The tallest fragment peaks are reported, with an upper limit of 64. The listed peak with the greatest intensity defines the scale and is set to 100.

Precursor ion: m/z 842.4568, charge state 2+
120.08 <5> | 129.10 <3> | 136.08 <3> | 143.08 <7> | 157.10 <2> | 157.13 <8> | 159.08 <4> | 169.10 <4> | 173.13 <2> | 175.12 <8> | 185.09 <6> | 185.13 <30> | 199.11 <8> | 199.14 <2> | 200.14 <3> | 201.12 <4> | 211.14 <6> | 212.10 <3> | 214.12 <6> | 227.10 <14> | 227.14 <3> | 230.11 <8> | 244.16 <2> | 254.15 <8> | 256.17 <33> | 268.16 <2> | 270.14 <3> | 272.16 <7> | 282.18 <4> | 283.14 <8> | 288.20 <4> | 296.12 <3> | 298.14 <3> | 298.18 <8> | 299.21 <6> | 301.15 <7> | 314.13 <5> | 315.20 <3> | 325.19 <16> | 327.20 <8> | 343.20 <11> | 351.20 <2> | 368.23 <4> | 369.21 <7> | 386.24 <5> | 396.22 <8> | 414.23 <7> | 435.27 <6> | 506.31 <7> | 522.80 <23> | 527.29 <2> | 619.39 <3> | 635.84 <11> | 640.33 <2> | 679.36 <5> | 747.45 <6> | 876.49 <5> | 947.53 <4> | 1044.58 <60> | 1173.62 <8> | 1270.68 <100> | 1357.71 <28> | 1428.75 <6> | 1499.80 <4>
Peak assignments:
120.08	immonium F
143.08	internal-AA
157.10	internal-SP-CO
157.13	a2
159.08	internal-AS
169.10	internal-PA
175.12	y1
185.09	internal-SP
185.13	b2
199.11	internal-PE-CO
212.10	internal-AAS-H2O
214.12	internal-AAA
227.10	internal-PE
230.11	internal-AAS
256.17	b3
288.20	y2
296.12	internal-SPE-H2O
298.14	internal-EPA
299.21	a4
301.15	internal-AAAS
314.13	internal-SPE
327.20	b4
386.24	a5
396.22	b5-H2O
414.23	b5
435.27	y3
506.31	y4
522.80	y9²⁺
619.39	y5
635.84	y11²⁺
640.33	b7
679.36	y12²⁺
747.45	y6
876.49	y7
947.53	y8
1044.58	y9
1173.62	y10
1270.68	y11
1357.71	y12
1428.75	y13
1499.80	y14
First choice: LAAASPEPAEQLAFLR - 0.99
Mods: none; Share of listed intensity explained: 81%; Protein's organism: Myxococcus xanthus

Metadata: Organism: Myxococcus xanthus DK 1622. The proteins were cleaved with trypsin. The experiment used Q Exactive as its mass spectrometer.